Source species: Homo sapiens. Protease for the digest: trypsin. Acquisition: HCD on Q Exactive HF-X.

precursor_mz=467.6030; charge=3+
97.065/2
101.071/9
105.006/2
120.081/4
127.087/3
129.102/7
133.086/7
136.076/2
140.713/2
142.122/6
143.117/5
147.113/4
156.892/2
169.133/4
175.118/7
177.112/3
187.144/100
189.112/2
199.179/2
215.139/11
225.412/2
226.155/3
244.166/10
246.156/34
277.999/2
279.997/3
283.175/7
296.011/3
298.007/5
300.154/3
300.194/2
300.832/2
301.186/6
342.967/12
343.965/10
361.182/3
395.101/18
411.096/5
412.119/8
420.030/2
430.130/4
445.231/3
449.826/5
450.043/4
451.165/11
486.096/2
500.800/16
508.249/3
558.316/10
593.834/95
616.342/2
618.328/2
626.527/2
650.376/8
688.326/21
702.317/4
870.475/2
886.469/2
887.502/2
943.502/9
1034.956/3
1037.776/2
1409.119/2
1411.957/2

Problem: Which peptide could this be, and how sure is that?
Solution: TIADIIRTCLGPK
Estimated probability: 99%

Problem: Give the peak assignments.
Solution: 187.144 a2+; 593.834 y11++; 500.800 y9++; 215.139 b2+; 244.166 y2+; 558.316 y10++; 650.376 y12++; 283.175 y3-H2O+; 129.102 y1-H2O+; 301.186 y3+; 147.113 y1+; 226.155 y2-H2O+; 300.154 int IAD; 618.328 y6+

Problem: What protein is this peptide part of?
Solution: T-complex protein 1 subunit gamma (CCT3, P49368), residues 32 to 44.

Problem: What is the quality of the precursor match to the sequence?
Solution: Error +1.0 ppm vs. calculated m/z 467.6025.

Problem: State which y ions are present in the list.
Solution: y1, y2, y3, y6, y9, y10, y11 and y12.